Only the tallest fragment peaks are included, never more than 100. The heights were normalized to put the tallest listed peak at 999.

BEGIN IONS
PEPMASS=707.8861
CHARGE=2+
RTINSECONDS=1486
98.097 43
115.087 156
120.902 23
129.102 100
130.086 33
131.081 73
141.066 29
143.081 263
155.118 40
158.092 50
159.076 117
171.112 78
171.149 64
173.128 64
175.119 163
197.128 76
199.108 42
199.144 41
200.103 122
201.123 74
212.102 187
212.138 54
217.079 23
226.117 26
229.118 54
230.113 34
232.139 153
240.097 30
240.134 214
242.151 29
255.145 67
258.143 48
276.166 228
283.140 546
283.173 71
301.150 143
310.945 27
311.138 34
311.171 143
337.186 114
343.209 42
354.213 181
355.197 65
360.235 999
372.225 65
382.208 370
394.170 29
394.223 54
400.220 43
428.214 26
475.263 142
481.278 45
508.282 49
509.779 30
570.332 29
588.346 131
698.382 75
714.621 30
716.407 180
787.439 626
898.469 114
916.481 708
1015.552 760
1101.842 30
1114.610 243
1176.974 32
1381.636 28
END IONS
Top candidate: AAGTVVEAQLDKGR (prob. 99%)
PTMs: none
Protein match: Translation initiation factor IF-2 (infB, A0A0B6AWK9)
Location: 300-313
Observed mass: 1413.758 Da
Fragment ions:
115.09: a2+
131.08: internal GT-CO
141.07: internal GT-H2O
143.08: b2+
158.09: y1-NH3+
159.08: internal GT
171.15: internal VV-CO
173.13: internal TV-CO
175.12: y1+
199.14: internal VV
200.10: b3+
201.12: internal TV
212.10: internal AGT-H2O
229.12: internal VE
230.11: internal AGT
232.14: y2+
240.13: internal GTV-H2O
242.15: internal QL
258.14: internal GTV
283.14: b4-H2O+
301.15: b4+
343.21: y3-NH3+
360.24: y3+
372.23: a5+
382.21: b5-H2O+
394.22: y7++
400.22: b5+
428.21: internal VEAQ
475.26: y4+
481.28: b6-H2O+
508.28: y9++
570.33: y5-H2O+
588.35: y5+
716.41: y6+
787.44: y7+
898.47: y8-H2O+
916.48: y8+
1015.55: y9+
1114.61: y10+

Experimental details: The sample material stems from Priestia megaterium NBRC 15308 = ATCC 14581. Recorded for this sample: strain: NBRC 15308 (ATCC 14581). Protease: trypsin. Mass spectrometer: Q Exactive.